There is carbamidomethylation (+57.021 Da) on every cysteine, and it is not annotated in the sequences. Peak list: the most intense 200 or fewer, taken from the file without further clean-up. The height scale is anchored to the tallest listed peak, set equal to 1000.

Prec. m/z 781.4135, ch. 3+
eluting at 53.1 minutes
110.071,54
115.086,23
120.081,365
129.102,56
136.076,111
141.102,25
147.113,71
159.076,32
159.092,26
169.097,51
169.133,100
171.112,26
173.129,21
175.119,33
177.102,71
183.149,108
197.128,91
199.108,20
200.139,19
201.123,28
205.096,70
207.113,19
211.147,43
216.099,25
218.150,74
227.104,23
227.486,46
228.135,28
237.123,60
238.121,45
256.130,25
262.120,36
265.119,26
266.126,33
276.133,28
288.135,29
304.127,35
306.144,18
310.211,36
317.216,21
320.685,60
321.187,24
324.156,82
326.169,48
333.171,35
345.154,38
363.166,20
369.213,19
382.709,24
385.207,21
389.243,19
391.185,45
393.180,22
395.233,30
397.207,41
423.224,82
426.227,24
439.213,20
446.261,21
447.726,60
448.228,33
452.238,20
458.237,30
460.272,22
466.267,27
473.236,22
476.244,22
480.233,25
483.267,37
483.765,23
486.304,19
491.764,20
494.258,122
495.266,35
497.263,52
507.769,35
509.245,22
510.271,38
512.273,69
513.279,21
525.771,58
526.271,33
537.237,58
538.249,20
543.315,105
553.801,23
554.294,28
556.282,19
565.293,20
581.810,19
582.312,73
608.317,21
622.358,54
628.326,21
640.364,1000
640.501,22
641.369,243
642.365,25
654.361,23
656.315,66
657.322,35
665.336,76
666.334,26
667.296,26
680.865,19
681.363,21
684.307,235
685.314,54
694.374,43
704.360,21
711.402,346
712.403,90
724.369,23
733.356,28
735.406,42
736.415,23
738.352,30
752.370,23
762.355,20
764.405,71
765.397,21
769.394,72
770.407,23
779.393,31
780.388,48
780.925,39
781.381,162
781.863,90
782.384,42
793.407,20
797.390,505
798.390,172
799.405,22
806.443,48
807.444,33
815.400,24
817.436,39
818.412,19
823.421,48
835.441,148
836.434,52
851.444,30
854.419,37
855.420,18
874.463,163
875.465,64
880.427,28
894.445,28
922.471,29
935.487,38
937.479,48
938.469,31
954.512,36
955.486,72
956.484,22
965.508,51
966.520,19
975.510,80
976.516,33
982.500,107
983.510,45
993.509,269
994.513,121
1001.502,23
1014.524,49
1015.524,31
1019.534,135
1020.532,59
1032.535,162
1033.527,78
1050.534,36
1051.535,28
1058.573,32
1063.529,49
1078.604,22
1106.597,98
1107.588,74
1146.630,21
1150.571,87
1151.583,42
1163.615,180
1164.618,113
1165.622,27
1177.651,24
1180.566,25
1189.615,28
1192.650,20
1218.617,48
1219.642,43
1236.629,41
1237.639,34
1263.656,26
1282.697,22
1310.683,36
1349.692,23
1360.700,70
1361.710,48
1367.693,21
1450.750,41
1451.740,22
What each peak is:
110.071: H immonium
120.081: F immonium
129.102: y1-H2O
136.076: Y immonium
141.102: int AP-CO
147.113: y1
159.076: int GT
169.097: int AP
169.133: int PV-CO
171.112: int LG
177.102: int GF-CO
197.128: int PV
199.108: int PE-CO
200.139: a2
201.123: y2-NH3
205.096: int GF
218.150: y2
227.104: int PE
228.135: b2
237.123: int TY-CO
262.120: int GFG
265.119: int TY
288.135: int FGT-H2O
306.144: int FGT
310.211: int IPV
317.216: y3
320.685: y6++
321.187: y6++ isotope
324.156: int PPE
326.169: int PEV
363.166: int GFGT
397.207: int PEVA
423.224: int PPEV
439.213: b8-NH3++
446.261: y4
447.726: b8++
448.228: b8++ isotope
494.258: int PPEVA
495.266: int HFIP
497.263: b9++
507.769: y10-H2O++
509.245: a5
537.237: b5
543.315: y5
553.801: b10++
582.312: b11++
622.358: y6-H2O
640.364: y6
641.369: y6 isotope
656.315: a6
657.322: a6 isotope
684.307: b6
685.314: b6 isotope
694.374: y7-NH3
711.402: y7
712.403: y7 isotope
764.405: y15-H2O++
769.394: a7
797.390: b7
798.390: b7 isotope
874.463: y8
875.465: y8 isotope
894.445: b8
975.510: y9
976.516: y9 isotope
993.509: b9
994.513: b9 isotope
1014.524: y10-H2O
1015.524: y10-H2O isotope
1032.535: y10
1078.604: a10
1106.597: b10
1163.615: b11
1164.618: b11 isotope
1165.622: b11 2nd isotope
1218.617: y12-H2O
1236.629: y12
1237.639: y12 isotope
1282.697: a12
1310.683: b12
1349.692: y13
1367.693: b13
1450.750: b14-H2O
Candidate: LNDGHFIPVLGFGTYAPPEVAK
Certainty: 0.99
PTMs: none; Molecular formula: C111H164N26O30; Theoretical neutral mass: 2341.2107 Da; Precursor error: +3.4 ppm; Explained intensity: 62%; Backbone bonds with an ion: 18 of 21; Precursor neutral mass: 2341.219 Da; Residues the ladder does not order: L1-N2, D3-H5

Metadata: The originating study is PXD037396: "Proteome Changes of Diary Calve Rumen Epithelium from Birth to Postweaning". Material from Bos taurus was analysed. The sample: strain: Holstein; material: rumen epithelium. Enzymatic digestion was performed using trypsin. Measured on Q Exactive HF (HCD).